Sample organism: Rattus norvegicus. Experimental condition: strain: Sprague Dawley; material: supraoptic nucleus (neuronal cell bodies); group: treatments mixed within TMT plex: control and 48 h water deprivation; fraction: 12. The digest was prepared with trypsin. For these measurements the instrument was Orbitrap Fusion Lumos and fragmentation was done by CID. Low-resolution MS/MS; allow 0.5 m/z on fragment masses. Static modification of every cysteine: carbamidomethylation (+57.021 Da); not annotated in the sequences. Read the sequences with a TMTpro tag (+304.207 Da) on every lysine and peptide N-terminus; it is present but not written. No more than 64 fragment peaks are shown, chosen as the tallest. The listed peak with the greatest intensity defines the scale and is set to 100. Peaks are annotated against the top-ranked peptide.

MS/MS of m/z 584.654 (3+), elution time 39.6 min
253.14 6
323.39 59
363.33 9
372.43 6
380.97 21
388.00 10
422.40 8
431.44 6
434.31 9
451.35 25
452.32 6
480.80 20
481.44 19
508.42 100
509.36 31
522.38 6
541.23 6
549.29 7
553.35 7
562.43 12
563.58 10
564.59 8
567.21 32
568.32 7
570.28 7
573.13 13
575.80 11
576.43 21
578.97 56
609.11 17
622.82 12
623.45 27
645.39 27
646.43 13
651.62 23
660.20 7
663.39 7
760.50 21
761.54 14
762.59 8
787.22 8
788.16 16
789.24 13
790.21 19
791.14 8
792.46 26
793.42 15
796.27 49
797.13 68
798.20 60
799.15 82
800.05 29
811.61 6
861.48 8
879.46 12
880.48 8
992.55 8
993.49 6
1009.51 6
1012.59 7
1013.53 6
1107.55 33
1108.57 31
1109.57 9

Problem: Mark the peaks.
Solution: [(451.35, "y1 +K"), (508.42, "y2 +G"), (645.39, "y3 +H"), (323.39, "y3 2+"), (760.50, "y4 +D"), (380.97, "y4 2+"), (480.80, "y6 2+ +SI"), (434.31, "b1 +E"), (562.43, "b2 +Q"), (663.39, "b3 +T"), (792.46, "b4 +E"), (879.46, "b5 +S"), (992.55, "b6 +I"), (1107.55, "b7 +D"), (622.82, "b8 2+ +H"), (651.62, "b9 2+ +G"), (861.48, "b5-H2O"), (431.44, "b5-H2O 2+"), (578.97, "precursor-H2O 3+"), (452.32, "y1 iso1"), (509.36, "y2 iso1"), (646.43, "y3 iso1"), (793.42, "b4 iso1"), (880.48, "b5 iso1"), (993.49, "b6 iso1")]

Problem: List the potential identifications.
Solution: EQTESIDHGK (near certain)

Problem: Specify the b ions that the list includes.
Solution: b1, b2, b3, b4, b5, b6, b7, b8 and b9.

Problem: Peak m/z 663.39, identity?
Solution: Assignment for m/z 663.39: b3, i.e. the first 3 residues (EQT), charge 1+.

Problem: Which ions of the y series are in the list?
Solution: y1, y2, y3, y4 and y6.